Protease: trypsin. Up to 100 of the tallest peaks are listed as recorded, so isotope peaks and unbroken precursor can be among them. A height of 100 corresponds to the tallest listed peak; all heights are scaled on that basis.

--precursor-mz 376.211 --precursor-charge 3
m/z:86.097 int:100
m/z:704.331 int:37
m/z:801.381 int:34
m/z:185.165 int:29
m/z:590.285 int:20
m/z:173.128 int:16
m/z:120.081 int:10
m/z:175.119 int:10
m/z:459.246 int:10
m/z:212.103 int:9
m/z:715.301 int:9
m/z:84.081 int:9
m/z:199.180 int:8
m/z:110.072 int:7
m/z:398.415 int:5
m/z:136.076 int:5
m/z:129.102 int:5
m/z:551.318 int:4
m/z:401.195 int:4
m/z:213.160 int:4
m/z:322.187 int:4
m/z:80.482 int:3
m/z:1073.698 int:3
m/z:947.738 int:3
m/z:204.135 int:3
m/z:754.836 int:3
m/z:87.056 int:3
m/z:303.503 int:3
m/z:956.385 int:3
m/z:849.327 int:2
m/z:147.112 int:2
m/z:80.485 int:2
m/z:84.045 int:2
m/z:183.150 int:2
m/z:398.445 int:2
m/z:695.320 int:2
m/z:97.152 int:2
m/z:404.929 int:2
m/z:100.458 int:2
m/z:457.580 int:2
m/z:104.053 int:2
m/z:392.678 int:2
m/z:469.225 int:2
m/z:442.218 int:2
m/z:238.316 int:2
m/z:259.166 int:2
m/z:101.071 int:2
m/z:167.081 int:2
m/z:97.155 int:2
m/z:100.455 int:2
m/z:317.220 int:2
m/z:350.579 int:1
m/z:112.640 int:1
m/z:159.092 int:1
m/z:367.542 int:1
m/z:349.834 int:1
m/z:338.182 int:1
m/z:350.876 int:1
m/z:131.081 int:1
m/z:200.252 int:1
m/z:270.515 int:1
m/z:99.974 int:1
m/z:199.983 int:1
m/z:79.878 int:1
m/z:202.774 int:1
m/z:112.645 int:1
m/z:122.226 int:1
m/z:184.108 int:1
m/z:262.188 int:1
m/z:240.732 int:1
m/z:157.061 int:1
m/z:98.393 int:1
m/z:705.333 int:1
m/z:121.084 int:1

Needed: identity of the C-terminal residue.
Arginine, symbol R.

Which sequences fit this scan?
1. VILPNMHFR [0.99]

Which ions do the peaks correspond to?
86.097	imm(L/I)
87.056	imm(N)
104.053	imm(M)
110.072	imm(H)
120.081	imm(F)
121.084	imm(F)+i
175.119	y1
184.108	internal-PN-CO
185.165	a2
212.103	internal-PN
213.160	b2
322.187	y2
392.678	y6-NH3²⁺
401.195	y6²⁺
442.218	y3-NH3
459.246	y3
590.285	y4
704.331	y5
705.333	y5+i
801.381	y6

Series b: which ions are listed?
b2.

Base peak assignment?
The signal at m/z 86.097 corresponds to imm(L/I), namely the immonium ion of leucine or isoleucine.

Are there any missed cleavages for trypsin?
No missed cleavages.

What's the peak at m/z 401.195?
The signal at m/z 401.195 is annotated y6²⁺: the last 6 residues (PNMHFR), charge 2+.